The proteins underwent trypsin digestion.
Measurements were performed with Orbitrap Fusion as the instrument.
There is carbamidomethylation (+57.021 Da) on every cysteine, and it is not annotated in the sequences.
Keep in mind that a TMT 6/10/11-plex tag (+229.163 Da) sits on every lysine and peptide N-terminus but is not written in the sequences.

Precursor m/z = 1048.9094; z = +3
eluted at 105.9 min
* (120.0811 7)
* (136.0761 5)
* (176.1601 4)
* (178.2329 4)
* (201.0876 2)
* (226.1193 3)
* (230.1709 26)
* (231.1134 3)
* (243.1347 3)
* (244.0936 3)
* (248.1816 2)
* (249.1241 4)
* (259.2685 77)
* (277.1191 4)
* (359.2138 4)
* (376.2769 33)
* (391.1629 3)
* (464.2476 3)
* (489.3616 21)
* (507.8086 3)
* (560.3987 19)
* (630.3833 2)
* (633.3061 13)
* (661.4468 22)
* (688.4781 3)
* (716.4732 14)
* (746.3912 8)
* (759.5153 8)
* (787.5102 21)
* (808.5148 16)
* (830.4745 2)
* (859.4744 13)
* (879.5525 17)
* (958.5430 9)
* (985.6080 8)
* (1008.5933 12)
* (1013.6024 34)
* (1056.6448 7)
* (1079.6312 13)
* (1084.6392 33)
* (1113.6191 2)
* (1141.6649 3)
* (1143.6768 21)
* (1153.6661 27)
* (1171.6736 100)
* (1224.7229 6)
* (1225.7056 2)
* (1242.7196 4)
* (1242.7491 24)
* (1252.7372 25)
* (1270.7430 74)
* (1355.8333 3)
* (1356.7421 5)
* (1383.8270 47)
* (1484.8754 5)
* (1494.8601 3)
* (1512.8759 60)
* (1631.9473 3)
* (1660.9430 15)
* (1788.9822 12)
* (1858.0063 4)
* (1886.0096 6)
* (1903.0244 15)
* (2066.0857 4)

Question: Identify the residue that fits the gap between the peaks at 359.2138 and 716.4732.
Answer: The spacing of 357.2594 matches lysine (K) with a TMT 6/10/11-plex tag, whose residue mass is 357.2579.

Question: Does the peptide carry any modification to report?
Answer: No, nothing to report.

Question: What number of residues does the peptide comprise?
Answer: It contains 22 residues.

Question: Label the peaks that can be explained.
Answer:
1171.67  b7
1270.74  b8
1512.88  b10
1383.83  b9
1013.60  b5
1084.64  b6
376.28  y1
1153.67  b7-H2O
230.17  intact tag
1252.74  b8-H2O
1242.75  a8
661.45  y4
787.51  b3
1143.68  a7
489.36  y2
560.40  y3
879.55  y6
808.51  y5
1903.02  b13
716.47  b2
1079.63  y8
1008.59  y7
1788.98  b12
759.52  a3
985.61  a5
120.08  immonium F
1056.64  a6
1886.01  b13-NH3
1356.74  y10
1484.88  a10
136.08  immonium Y
2066.09  b14
277.12  int EF
249.12  int FT
359.21  b1
1355.83  a9
688.48  a2
243.13  int LE
231.11  int FT-H2O
391.16  int FEN
244.09  int EN
1494.86  b10-H2O
201.09  int EA
830.47  b11^2

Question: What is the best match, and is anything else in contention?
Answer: EKAPEASVLEFENYAEAFTALK
Match confidence: 99%

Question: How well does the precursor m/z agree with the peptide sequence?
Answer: theoretical_mz=1048.9072; error=+2.1 ppm.

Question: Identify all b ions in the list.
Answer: b1, b2, b3, b5, b6, b7, b8, b9, b10, b11, b12, b13 and b14.

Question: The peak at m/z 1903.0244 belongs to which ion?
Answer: The peak at m/z 1903.0244 is b13: the first 13 residues (EKAPEASVLEFEN), charge 1+.